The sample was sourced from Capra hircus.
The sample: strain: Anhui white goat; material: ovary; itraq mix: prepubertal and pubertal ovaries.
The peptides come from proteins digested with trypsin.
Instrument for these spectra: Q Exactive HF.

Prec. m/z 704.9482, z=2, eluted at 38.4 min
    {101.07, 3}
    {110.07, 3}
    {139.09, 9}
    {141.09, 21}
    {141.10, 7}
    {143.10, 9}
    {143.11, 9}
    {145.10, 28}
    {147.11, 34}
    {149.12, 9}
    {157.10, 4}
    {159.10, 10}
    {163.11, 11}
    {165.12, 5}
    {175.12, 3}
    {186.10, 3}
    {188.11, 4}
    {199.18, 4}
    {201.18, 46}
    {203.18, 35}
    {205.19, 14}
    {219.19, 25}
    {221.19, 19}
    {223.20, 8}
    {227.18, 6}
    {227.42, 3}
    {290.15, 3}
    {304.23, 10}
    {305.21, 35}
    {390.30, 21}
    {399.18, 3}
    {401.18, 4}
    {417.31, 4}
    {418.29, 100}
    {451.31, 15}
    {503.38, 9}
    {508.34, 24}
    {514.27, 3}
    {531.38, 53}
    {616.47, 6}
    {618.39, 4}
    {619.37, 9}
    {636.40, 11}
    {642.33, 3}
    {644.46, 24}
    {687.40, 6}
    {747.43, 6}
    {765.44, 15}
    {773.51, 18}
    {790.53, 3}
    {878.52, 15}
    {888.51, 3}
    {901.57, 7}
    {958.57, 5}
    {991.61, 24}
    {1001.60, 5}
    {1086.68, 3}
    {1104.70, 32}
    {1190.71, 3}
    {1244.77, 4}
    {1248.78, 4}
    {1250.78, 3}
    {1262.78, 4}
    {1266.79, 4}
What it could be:
  (+304.21)-LIIEQGK(+304.21) (confidence 75%)
  none of these (confidence 25%)
What each peak is:
    {101.07, 3} = Imm-Q
    {110.07, 3} = n/a
    {139.09, 9} = n/a
    {141.09, 21} = n/a
    {141.10, 7} = n/a
    {143.10, 9} = n/a
    {143.11, 9} = n/a
    {145.10, 28} = n/a
    {147.11, 34} = n/a
    {149.12, 9} = n/a
    {157.10, 4} = n/a
    {159.10, 10} = n/a
    {163.11, 11} = n/a
    {165.12, 5} = n/a
    {175.12, 3} = n/a
    {186.10, 3} = n/a
    {188.11, 4} = n/a
    {199.18, 4} = II-CO internal
    {201.18, 46} = n/a
    {203.18, 35} = n/a
    {205.19, 14} = n/a
    {219.19, 25} = n/a
    {221.19, 19} = n/a
    {223.20, 8} = n/a
    {227.18, 6} = II internal
    {227.42, 3} = n/a
    {290.15, 3} = n/a
    {304.23, 10} = n/a
    {305.21, 35} = cleaved tag
    {390.30, 21} = a1
    {399.18, 3} = n/a
    {401.18, 4} = n/a
    {417.31, 4} = n/a
    {418.29, 100} = b1
    {451.31, 15} = y1
    {503.38, 9} = a2
    {508.34, 24} = y2
    {514.27, 3} = n/a
    {531.38, 53} = b2
    {616.47, 6} = a3
    {618.39, 4} = y3-H2O
    {619.37, 9} = y3-NH3
    {636.40, 11} = y3
    {642.33, 3} = n/a
    {644.46, 24} = b3
    {687.40, 6} = n/a
    {747.43, 6} = y4-H2O
    {765.44, 15} = y4
    {773.51, 18} = b4
    {790.53, 3} = n/a
    {878.52, 15} = y5
    {888.51, 3} = n/a
    {901.57, 7} = b5
    {958.57, 5} = b6
    {991.61, 24} = y6
    {1001.60, 5} = n/a
    {1086.68, 3} = n/a
    {1104.70, 32} = n/a
    {1190.71, 3} = n/a
    {1244.77, 4} = n/a
    {1248.78, 4} = n/a
    {1250.78, 3} = n/a
    {1262.78, 4} = n/a
    {1266.79, 4} = n/a